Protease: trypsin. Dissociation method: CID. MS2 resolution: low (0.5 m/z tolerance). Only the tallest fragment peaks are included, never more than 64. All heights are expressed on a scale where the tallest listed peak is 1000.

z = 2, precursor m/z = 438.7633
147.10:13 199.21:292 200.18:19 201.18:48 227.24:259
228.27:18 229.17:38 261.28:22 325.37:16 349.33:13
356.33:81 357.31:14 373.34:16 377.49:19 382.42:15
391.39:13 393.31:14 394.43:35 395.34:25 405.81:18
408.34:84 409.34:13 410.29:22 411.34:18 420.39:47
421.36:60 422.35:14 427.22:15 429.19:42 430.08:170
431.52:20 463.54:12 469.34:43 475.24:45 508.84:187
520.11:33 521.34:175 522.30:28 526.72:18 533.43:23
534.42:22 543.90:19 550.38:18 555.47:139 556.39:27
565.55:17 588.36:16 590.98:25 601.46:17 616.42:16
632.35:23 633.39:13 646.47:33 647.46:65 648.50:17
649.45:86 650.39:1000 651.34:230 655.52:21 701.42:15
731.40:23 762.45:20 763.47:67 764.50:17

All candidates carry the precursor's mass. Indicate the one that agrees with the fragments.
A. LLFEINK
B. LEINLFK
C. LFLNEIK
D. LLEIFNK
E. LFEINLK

LLEIFNK, candidate D.

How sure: very strong
Peaks accounted for: 650.39 is y5; 199.21 is a2; 227.24 is b2; 651.34 is y5 iso1; 521.34 is y4; 430.08 is precursor-H2O^2; 408.34 is y3; 356.33 is b3; 763.47 is y6; 469.34 is b4; 522.30 is y4 iso1; 632.35 is y5-H2O; 764.50 is y6 iso1; 357.31 is b3 iso1; 409.34 is y3 iso1